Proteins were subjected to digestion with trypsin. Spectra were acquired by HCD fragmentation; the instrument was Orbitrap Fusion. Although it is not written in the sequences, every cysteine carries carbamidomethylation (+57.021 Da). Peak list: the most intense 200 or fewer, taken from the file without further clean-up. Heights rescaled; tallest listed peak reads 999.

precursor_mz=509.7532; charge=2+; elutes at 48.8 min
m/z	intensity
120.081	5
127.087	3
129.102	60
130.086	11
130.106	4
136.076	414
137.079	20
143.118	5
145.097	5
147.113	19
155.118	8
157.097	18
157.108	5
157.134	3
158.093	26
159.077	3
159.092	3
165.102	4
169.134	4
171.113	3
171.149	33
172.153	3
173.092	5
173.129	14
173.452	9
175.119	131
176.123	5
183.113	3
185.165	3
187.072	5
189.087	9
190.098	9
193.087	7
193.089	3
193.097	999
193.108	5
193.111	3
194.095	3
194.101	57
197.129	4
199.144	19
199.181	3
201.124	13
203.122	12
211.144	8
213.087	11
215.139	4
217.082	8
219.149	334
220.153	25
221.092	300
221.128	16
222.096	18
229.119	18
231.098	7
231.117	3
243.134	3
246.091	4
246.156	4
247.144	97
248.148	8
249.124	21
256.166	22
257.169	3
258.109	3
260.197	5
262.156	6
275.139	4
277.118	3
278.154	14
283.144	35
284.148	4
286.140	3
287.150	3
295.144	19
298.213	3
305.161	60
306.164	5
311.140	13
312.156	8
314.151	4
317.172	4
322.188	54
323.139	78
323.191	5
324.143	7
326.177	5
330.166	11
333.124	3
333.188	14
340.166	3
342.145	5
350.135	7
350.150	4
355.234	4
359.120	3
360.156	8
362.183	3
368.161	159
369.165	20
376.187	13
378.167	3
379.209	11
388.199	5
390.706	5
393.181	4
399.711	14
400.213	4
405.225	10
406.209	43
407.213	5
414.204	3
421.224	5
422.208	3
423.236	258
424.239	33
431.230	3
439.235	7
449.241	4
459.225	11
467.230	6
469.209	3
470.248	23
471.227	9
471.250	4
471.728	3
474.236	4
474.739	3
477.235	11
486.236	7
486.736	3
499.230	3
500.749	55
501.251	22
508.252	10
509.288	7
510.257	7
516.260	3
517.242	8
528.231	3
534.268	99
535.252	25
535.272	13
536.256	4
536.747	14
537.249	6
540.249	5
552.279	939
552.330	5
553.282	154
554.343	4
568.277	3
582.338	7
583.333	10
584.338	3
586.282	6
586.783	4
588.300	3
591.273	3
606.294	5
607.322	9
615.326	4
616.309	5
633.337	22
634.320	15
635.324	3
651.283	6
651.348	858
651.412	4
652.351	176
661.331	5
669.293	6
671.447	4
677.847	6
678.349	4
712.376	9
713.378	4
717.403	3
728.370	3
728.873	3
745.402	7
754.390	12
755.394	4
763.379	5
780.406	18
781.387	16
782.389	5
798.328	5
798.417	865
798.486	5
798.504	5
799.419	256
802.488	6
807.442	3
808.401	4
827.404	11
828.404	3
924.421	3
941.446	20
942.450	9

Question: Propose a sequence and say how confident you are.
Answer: GYFVETFR (0.99)

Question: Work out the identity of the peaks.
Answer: 193.097: a2, 552.279: y4, 798.417: y6, 651.348: y5, 136.076: immonium Y, 219.149: internal-FV-CO, 221.092: b2, 423.236: y3, 799.419: y6 iso1, 652.351: y5 iso1, 368.161: b3, 553.282: y4 iso1, 175.119: y1, 534.268: y4-H2O, 247.144: internal-FV, 305.161: y2-NH3, 500.749: prec-H2O++, 322.188: y2, 406.209: y3-NH3, 283.144: internal-YF-CO, 424.239: y3 iso1, 158.093: y1-NH3, 535.252: y4-NH3, 220.153: internal-FV-CO iso1, 633.337: y5-H2O, 501.251: prec-H2O++ iso1, 249.124: internal-TF, 369.165: b3 iso1, 137.079: immonium Y iso1, 780.406: y6-H2O, 229.119: internal-VE, 222.096: b2 iso1, 781.387: y6-NH3, 221.128: internal-TF-CO, 634.320: y5-NH3, 399.711: y6++, 311.140: internal-YF, 376.187: internal-FVE, 201.124: internal-VE-CO, 535.272: y4-H2O iso1, 477.235: internal-FVET, 213.087: internal-ET-H2O, 330.166: internal-VET, 405.225: y3-H2O, 360.156: internal-ETF-H2O, 312.156: internal-VET-H2O, 248.148: internal-FV iso1, 439.235: a4, 231.098: internal-ET, 467.230: b4, 157.108: y1-H2O, 306.164: y2-NH3 iso1, 390.706: y6-H2O++, 120.081: immonium F, 782.389: y6-NH3 iso1, 326.177: y5++, 407.213: y3-NH3 iso1, 323.191: y2 iso1, 176.123: y1 iso1, 317.172: y5-H2O++, 400.213: y6++ iso1, 536.256: y4-NH3 iso1, 350.150: b3-H2O, 284.148: internal-YF-CO iso1, 378.167: internal-ETF, 635.324: y5-NH3 iso1, 340.166: a3

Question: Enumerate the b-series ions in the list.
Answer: b2, b3 and b4.

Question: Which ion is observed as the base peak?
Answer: The peak at m/z 193.097 is the ion a2, which here means the first 2 residues (GY), charge 1+, minus CO.

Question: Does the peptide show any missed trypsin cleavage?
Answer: None present.

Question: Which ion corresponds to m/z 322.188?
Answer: The ion at m/z 322.188 is y2, corresponding to the last 2 residues (FR), charge 1+.